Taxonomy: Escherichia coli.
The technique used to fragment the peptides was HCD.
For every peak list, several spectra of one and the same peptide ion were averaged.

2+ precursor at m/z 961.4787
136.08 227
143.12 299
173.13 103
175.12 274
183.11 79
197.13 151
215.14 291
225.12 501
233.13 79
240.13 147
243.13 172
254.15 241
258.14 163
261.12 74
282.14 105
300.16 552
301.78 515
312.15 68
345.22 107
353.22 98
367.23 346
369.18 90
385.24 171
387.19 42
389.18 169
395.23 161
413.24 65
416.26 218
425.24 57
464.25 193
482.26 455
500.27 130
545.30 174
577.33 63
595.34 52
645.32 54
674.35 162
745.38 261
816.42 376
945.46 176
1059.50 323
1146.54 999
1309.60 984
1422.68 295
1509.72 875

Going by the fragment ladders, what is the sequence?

Precursor: m/z 961.4787; charge: 2+; neutral mass: 1920.943 Da.

Stepping through the y ions from the C-terminus, beginning from water plus a proton (19.018):
y1 175.12: +156.10 = R
y3 345.22: +170.10 = perhaps A + V, or G + L/I (order unknown)
y4 416.26: +71.04 = A
y5 545.30: +129.04 = E
y6 674.35: +129.05 = E
y7 745.38: +71.03 = A
y8 816.42: +71.04 = A
y9 945.46: +129.04 = E
y10 1059.50: +114.04 = N
y11 1146.54: +87.04 = S
y12 1309.60: +163.06 = Y
y13 1422.68: +113.08 = L/I
y14 1509.72: +87.04 = S
Difference between MH+ and the last y ion: 412.23 = a gap, left open

With a proton (1.007) as the starting point, the b ladder from the N-terminus reads:
b2 243.13: +242.12 = perhaps E + L/I, or K + N (order unknown)
b3 300.16: +57.03 = G
b4 413.24: +113.08 = L/I
b5 500.27: +87.03 = S

Partial sequence: <242.12>GLSLYSNEAAEEA<170.10>R. L stands for leucine or isoleucine, which have the same mass.

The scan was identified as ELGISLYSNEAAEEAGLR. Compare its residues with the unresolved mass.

Gap 242.12 -> EL (242.127)
Gap 170.10 -> GL (170.106)
Whole peptide: calculated 1920.943 Da, measured 1920.943.

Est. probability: 99%
Annotation:
* 1146.54 = y11
* 1309.60 = y12
* 1509.72 = y14
* 300.16 = b3
* 225.12 = b2-H2O
* 482.26 = b5-H2O
* 816.42 = y8
* 1059.50 = y10
* 1422.68 = y13
* 215.14 = a2
* 175.12 = y1
* 745.38 = y7
* 136.08 = immonium Y
* 416.26 = y4
* 945.46 = y9
* 545.30 = y5
* 243.13 = b2
* 385.24 = a4
* 258.14 = GIS internal
* 674.35 = y6
* 395.23 = b4-H2O
* 240.13 = GIS-H2O internal
* 500.27 = b5
* 345.22 = y3
* 282.14 = b3-H2O
* 413.24 = b4
* 595.34 = b6-H2O